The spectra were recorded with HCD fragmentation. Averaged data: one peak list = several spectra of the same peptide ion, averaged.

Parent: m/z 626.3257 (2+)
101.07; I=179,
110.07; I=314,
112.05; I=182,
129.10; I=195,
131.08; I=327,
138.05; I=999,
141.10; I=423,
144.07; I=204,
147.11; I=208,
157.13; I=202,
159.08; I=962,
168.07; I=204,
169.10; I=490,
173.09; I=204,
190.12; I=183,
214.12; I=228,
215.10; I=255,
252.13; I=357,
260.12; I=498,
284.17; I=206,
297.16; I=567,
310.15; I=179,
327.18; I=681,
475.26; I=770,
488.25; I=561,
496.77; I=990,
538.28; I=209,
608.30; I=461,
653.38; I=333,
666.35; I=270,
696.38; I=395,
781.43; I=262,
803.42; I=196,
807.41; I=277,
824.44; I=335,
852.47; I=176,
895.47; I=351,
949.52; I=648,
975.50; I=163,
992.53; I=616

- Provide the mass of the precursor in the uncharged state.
  Neutral mass: 1250.637 Da; formula: (m/z − 1.00728) × 2.

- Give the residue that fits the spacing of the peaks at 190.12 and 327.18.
  The gap is 137.06, which matches histidine (H), residue mass 137.06.

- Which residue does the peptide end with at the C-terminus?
  Lysine [K].

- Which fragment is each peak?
  Q immonium (101.07) | H immonium (110.07) | a_2 (131.08) | int(PA-CO) (141.10) | b_2 (159.08) | int(PA) (169.10) | y_1-NH3 (173.09) | y_1 (190.12) | b_3 (260.12) | int(PAQ) (297.16) | y_2-NH3 (310.15) | y_2 (327.18) | y_9-NH3++ (488.25) | y_9++ (496.77) | y_6 (696.38) | y_7-NH3 (807.41) | y_7 (824.44) | y_8 (895.47) | y_9-NH3 (975.50) | y_9 (992.53)

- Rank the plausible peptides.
  SATPAQAQAVHK[Carbamyl] (secure, 99%)

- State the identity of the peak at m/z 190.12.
  What appears at m/z 190.12 is y_1, namely the last residue (K), charge 1+.

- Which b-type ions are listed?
  b2 and b3.